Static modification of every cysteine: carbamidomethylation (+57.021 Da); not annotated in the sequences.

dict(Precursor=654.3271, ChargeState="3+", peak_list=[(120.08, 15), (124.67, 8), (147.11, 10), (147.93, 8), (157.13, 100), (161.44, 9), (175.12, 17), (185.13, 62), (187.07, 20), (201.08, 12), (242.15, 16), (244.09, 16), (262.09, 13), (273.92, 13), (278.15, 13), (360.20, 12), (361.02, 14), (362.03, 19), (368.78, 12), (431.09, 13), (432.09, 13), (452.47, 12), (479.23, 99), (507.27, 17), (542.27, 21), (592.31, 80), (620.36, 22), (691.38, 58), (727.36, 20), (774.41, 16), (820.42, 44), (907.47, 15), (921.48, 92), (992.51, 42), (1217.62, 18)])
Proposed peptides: {"ALGEAGDLNQATEVISNMK": "95%"}
Precursor mass error: +1.2 ppm; Order not fixed by the main ion series: A1-L2, E4-L8, N9-Q10, S16-N17
Fragment assignments: 157.13 -> a2 | 479.23 -> y4 | 921.48 -> y8 | 592.31 -> y5 | 185.13 -> b2 | 691.38 -> y6 | 820.42 -> y7 | 992.51 -> y9 | 727.36 -> b8 | 187.07 -> internal GE | 242.15 -> b3 | 244.09 -> internal AGD | 278.15 -> y2 | 147.11 -> y1

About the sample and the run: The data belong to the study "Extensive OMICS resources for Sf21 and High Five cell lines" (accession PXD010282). Species in the dataset: Spodoptera frugiperda and Trichoplusia ni. Sample details: strain: High Five; material: cells; extract: tryptic peptides, high pH reversed-phase prefractionated; method: MaxQuant Andromeda peak list, HCD FTMS. The digesting enzyme was trypsin. Fragment m/z values are singly charged equivalents where a charge could be assigned, and as recorded otherwise.